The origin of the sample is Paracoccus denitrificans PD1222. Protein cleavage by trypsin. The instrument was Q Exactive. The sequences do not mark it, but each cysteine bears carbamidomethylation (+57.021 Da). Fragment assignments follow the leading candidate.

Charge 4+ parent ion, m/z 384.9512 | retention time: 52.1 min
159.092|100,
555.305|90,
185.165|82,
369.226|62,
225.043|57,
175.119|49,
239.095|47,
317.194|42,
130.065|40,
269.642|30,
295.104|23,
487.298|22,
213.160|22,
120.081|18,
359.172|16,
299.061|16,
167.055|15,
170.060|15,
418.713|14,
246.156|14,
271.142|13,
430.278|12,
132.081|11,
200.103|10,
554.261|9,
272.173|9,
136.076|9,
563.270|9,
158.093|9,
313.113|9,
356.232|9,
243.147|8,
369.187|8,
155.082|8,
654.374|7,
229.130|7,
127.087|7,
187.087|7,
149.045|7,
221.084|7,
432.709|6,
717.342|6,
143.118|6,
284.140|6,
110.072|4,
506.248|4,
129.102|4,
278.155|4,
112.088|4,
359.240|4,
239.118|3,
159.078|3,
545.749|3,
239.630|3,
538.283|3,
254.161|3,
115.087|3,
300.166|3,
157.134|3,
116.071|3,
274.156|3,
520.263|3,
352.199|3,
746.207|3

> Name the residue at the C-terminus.
Arginine (R)

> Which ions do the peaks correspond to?
H immonium (110.072), R-NH3 immonium (112.088), F immonium (120.081), y1-NH3 (158.093), W immonium (159.092), y1 (175.119), y2-NH3 (229.130), y2 (246.156), b2 (254.161), y3-NH3 (300.166), y3 (317.194), b7 2+ (359.172), b3 (369.187), y4 (430.278), b8 2+ (432.709), y5 (487.298), b4 (506.248), b10-NH3 2+ (545.749), b10 2+ (554.261), b5 (563.270), b7 (717.342)

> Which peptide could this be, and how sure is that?
RPDHGPGFWGLAAR
Confidence: 99%

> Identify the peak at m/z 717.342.
Identity of m/z 717.342: b7 - the first 7 residues (RPDHGPG), charge 1+.